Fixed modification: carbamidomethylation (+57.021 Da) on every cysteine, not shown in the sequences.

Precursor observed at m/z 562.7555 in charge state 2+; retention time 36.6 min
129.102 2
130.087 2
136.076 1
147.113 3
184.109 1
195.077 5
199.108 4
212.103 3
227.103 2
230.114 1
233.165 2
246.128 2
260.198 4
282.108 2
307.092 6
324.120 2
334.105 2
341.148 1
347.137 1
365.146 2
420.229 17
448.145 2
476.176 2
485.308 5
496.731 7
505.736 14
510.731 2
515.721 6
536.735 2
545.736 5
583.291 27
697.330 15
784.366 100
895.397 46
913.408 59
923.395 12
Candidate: NPESNYCLK [99%]
Elemental formula: C47H73N13O17S
Theoretical neutral mass: 1123.4968 Da
Share of listed intensity explained: 86%
Measured neutral mass: 1123.496 Da
What each peak is: y1 (147.113); y2 (260.198); y3 (420.229); y4 (583.291); y5 (697.330); y6 (784.366); y7 (913.408); y8^2+ (505.736); b2 (212.103); b3 (341.148); y1-H2O (129.102); y1-NH3 (130.087); y7-H2O (895.397); y8-H2O^2+ (496.731); b2-NH3 (195.077); b3-NH3 (324.120); a2 (184.109); int. PE-CO (199.108); int. PE (227.103); int. SNY-H2O (347.137); int. SNY (365.146); imm Y (136.076)

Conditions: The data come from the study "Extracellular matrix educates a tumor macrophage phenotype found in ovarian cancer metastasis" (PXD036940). In terms of species, the sample is from Homo sapiens. Conditions of this sample: clinical group: ovarian cancer metastasis; extract: ECM enrichment, urea solubilization, trypsin digest. The peptides come from proteins digested with trypsin. The mass spectrometer was Q Exactive.